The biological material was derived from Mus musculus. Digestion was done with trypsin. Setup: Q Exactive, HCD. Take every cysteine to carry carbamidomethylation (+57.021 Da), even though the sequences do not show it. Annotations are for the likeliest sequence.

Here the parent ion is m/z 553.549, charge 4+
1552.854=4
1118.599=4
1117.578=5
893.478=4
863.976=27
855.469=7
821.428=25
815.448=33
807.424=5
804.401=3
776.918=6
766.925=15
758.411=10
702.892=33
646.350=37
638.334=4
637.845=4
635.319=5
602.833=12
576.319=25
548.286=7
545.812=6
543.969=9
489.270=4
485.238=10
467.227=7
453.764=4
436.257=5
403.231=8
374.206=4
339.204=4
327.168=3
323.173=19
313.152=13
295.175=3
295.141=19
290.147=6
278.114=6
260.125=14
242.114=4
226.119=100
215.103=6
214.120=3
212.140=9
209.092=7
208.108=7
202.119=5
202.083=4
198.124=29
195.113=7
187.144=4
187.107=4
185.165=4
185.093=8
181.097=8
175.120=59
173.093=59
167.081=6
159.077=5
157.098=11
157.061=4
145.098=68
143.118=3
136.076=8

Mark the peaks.
175.120 (y1), 290.147 (y2), 403.231 (y3), 202.119 (y3(2+)), 821.428 (y7), 489.270 (y8(2+)), 545.812 (y9(2+)), 602.833 (y10(2+)), 646.350 (y11(2+)), 702.892 (y12(2+)), 766.925 (y13(2+)), 815.448 (y14(2+)), 543.969 (y14(3+)), 863.976 (y15(2+)), 576.319 (y15(3+)), 173.093 (b2), 260.125 (b3), 485.238 (b5), 804.401 (y7-NH3), 758.411 (y13-NH3(2+)), 855.469 (y15-NH3(2+)), 242.114 (b3-H2O), 467.227 (b5-H2O), 145.098 (a2), 157.098 (int SP-CO), 159.077 (int AS), 167.081 (int SP-H2O), 185.093 (int SP), 195.113 (int PP), 198.124 (int PQ-CO), 202.083 (int SN), 226.119 (int PQ), 295.141 (int SPQ-H2O), 313.152 (int SPQ), 323.173 (int PQP), 339.204 (int PQL), 436.257 (int PPQL), 548.286 (int PQPPQ)

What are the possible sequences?
TASPQPPQLSNLRPPSHIDR
How sure: 99%
Could also be: none

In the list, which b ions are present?
b2, b3 and b5.

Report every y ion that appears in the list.
y1, y2, y3, y7, y8, y9, y10, y11, y12, y13, y14 and y15.

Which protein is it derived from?
Protein-lysine 6-oxidase (Lox, P28301), residues 140 to 159.